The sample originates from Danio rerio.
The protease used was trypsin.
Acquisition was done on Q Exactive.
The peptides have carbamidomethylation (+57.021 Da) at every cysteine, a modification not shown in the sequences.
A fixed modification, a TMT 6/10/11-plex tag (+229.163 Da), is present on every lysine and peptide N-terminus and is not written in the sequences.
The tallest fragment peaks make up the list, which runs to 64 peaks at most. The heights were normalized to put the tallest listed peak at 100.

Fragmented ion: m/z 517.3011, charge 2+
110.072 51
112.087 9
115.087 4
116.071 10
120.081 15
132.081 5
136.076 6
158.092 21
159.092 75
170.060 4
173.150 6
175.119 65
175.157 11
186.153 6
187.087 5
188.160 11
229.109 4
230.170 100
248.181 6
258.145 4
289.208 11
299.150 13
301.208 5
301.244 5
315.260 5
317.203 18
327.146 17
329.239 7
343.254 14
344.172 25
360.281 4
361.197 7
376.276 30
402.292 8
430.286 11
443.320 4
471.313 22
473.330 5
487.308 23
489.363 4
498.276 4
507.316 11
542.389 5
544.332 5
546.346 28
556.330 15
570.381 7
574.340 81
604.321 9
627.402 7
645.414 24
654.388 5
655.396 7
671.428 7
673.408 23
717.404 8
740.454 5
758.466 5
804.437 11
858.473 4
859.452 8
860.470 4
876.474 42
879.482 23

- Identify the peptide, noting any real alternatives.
  SLGSVWR, 0.99

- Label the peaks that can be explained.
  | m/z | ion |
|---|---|
| 175.12 | y1 |
| 361.20 | y2 |
| 604.32 | y5 |
| 717.40 | y6 |
| 317.20 | b1 |
| 430.29 | b2 |
| 487.31 | b3 |
| 574.34 | b4 |
| 673.41 | b5 |
| 158.09 | y1-17 |
| 344.17 | y2-17 |
| 556.33 | b4-18 |
| 655.40 | b5-18 |
| 289.21 | a1 |
| 402.29 | a2 |
| 546.35 | a4 |
| 645.41 | a5 |
| 258.15 | int(LGS) |
| 112.09 | imm R-17 |
| 159.09 | imm W |
| 230.17 | cleaved tag |

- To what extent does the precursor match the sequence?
  Taking 517.3032 as the calculated m/z, the error equals -4.1 ppm.